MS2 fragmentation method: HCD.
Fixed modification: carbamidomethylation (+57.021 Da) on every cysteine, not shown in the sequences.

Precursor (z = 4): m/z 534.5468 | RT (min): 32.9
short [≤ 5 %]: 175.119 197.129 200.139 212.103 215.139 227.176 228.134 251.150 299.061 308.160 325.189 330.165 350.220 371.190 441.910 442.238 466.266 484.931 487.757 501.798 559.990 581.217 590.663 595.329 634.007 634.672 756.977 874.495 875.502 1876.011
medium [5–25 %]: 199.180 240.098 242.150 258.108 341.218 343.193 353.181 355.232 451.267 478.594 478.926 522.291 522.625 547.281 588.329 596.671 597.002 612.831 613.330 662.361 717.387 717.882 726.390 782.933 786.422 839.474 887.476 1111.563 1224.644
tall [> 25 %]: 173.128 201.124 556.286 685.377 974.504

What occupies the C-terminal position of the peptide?
Arginine (R)

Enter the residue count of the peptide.
18 residues long.

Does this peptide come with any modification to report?
No, none to report.

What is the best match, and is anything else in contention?
SLEQLLQVLHSTTPHYIR 99%

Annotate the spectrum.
[(173.128, "a2"), (974.504, "y8"), (685.377, "y5"), (201.124, "b2"), (556.286, "y9++"), (782.933, "y13++"), (717.882, "y12-NH3++"), (1111.563, "y9"), (240.098, "internal EQ-H2O"), (258.108, "internal EQ"), (726.390, "y12++"), (839.474, "y14++"), (343.193, "y5++"), (662.361, "y11++"), (242.150, "internal QL"), (451.267, "y3"), (887.476, "y7"), (717.387, "b13-NH3++"), (613.330, "y10++ isotope"), (612.831, "y10++"), (522.625, "y13+++ isotope"), (522.291, "y13+++"), (1224.644, "y10"), (588.329, "y4"), (341.218, "internal LQV"), (547.281, "y9-H2O++"), (786.422, "y6"), (199.180, "internal LL-CO"), (355.232, "internal QLL"), (175.119, "y1"), (441.910, "y11+++"), (559.990, "y14+++"), (487.757, "y8++"), (371.190, "y9+++"), (200.139, "internal QV-CO"), (251.150, "internal LH"), (227.176, "internal LL"), (330.165, "b3"), (228.134, "internal QV"), (350.220, "internal VLH")]